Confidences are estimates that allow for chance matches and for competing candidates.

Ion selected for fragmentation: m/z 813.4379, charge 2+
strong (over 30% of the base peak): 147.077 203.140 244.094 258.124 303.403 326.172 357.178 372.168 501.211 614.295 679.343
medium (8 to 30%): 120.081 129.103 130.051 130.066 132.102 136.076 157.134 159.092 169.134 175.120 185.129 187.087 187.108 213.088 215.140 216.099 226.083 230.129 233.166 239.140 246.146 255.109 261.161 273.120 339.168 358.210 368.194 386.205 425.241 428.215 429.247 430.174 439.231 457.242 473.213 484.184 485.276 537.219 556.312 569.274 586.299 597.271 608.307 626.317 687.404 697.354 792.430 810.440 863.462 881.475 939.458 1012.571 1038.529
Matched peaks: 132.102 y1; 203.140 y2; 687.404 y8; 1012.571 y11; 258.124 b2; 372.168 b3; 501.211 b4; 614.295 b5; 939.458 b8; 1038.529 b9; 185.129 y2-H2O; 484.184 b4-NH3; 597.271 b5-NH3; 230.129 a2; 473.213 a4; 586.299 a5; 216.099 int. GSA; 273.120 int. GGSA; 326.172 int. IPD; 339.168 int. NEI-H2O; 357.178 int. NEI; 425.241 int. PDIV; 430.174 int. WNE; 159.092 immonium W
Hits:
#1 AWNEIPDIVGGSALAL 0.99
PTMs: none
Chemical formula: C74H116N18O23
Calculated monoisotopic mass: 1624.8461 Da
Bonds covered: 8 of 15
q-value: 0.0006
From protein: NADH dehydrogenase [ubiquinone] 1 alpha subcomplex subunit 3 (NdufA3, Q9W380)
Location: 16-31
Termini: one end was not made by the enzyme
Stretches of unproven order: A1-W2, P6-I8, G10-L14

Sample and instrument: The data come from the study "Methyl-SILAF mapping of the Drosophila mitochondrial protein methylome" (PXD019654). The biological source of the sample is Drosophila melanogaster. Protease for the digest: trypsin. Fragmentation = HCD.